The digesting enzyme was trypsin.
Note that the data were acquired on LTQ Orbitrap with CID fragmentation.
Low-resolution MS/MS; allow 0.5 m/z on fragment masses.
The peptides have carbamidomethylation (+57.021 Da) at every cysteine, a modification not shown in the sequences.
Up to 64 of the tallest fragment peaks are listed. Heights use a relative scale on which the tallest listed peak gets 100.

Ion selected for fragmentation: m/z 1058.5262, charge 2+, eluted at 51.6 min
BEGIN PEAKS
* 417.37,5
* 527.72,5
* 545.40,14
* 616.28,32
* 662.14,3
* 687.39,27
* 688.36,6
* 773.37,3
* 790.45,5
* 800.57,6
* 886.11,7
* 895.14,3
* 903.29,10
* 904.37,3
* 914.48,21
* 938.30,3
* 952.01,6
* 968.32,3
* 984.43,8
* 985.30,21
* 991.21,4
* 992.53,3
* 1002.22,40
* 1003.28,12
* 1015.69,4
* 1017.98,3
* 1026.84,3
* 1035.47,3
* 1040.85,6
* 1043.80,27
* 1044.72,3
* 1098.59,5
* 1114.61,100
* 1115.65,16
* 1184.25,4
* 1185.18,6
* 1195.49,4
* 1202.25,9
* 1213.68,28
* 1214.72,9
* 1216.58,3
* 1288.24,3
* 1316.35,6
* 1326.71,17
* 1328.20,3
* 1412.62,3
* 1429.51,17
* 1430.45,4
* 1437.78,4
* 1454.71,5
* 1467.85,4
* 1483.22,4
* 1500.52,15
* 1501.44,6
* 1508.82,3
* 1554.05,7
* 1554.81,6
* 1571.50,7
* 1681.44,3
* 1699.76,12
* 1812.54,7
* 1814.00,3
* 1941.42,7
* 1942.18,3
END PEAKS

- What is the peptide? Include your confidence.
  {"NVDM[+15.9949]DAQLVAENIAAQLER": "99%"}

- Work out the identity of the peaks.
  m/z 417.37: y3
m/z 545.40: y4
m/z 616.28: y5
m/z 662.14: b6
m/z 687.39: y6
m/z 688.36: y6 13C
m/z 773.37: b7-NH3
m/z 800.57: y7
m/z 903.29: b8
m/z 904.37: b8 13C
m/z 914.48: y8
m/z 952.01: y17++
m/z 984.43: b9-H2O
m/z 985.30: b9-NH3
m/z 1002.22: b9
m/z 1003.28: b9 13C
m/z 1043.80: y9
m/z 1044.72: y9 13C
m/z 1114.61: y10
m/z 1115.65: y10 13C
m/z 1195.49: y11-H2O
m/z 1202.25: b11
m/z 1213.68: y11
m/z 1214.72: y11 13C
m/z 1316.35: b12
m/z 1326.71: y12
m/z 1412.62: b13-NH3
m/z 1429.51: b13
m/z 1430.45: b13 13C
m/z 1437.78: y13-NH3
m/z 1454.71: y13
m/z 1500.52: b14
m/z 1501.44: b14 13C
m/z 1508.82: y14-NH3
m/z 1571.50: b15
m/z 1699.76: b16

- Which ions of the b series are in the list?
  b6, b8, b9, b11, b12, b13, b14, b15 and b16.

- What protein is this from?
  Small ribosomal subunit protein uS3 (rpsC, A0A1F2PKD2, Acetobacterium wieringae), residues 108 to 126.

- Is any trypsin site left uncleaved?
  No missed cleavages.

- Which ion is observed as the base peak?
  The peak at m/z 1114.61 belongs to y10, i.e. the last 10 residues (AENIAAQLER), charge 1+.